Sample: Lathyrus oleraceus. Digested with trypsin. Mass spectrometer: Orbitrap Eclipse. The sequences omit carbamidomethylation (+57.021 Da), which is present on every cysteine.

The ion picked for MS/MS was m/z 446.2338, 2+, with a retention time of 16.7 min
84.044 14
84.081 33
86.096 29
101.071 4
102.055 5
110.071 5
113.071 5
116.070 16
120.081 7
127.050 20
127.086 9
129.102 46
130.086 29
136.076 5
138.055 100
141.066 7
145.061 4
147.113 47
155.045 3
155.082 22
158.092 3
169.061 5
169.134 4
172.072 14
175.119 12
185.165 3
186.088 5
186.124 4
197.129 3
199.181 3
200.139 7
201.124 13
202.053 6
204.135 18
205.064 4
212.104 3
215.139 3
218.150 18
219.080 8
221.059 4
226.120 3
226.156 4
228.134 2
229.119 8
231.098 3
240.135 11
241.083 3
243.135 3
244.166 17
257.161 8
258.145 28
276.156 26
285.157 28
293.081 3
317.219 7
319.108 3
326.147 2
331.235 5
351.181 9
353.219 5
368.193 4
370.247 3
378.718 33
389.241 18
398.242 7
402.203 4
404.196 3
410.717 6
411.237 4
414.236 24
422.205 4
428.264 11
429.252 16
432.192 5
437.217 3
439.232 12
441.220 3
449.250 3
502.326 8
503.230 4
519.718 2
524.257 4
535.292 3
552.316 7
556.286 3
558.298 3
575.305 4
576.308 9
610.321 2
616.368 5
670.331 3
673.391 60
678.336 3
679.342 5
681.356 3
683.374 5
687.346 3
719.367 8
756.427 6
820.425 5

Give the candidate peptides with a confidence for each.
AM[Oxidation]GNLIEK
Match confidence: 0.99

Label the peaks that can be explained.
673.391 y6+, 147.113 y1+, 129.102 y1-H2O+, 84.081 immonium K-NH3, 378.718 y7-CH4SO++, 130.086 y1-NH3+, 86.096 immonium L/I, 258.145 y2-H2O+, 285.157 GNL internal, 276.156 y2+, 414.236 p-CH4SO++, 155.082 b2-CH4SO+, 389.241 y3+, 84.044 immonium E-H2O, 439.232 b5-CH4SO+, 219.080 b2+, 502.326 y4+, 552.316 b6-CH4SO+, 398.242 GNLI internal, 410.717 y7++, 756.427 y7-CH4SO+, 820.425 y7+, 102.055 immonium E, 616.368 y5+, 432.192 M[Oxidation]GNL internal, 503.230 b5+, 402.203 y7-NH3++, 681.356 b7-CH4SO+, 319.108 M[Oxidation]GN internal, 212.104 b3-CH4SO+, 326.147 b4-CH4SO+

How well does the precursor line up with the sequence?
Against the calculated m/z of 446.2339, the error is -0.1 ppm.

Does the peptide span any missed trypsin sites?
Count: 0.

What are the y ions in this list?
y1, y2, y3, y4, y5, y6 and y7.

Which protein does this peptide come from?
Ferrochelatase (KIW84_071082, A0A9D4VIH0, Pisum sativum), residues 284 to 291; the same sequence is also encoded elsewhere (other genes: 1).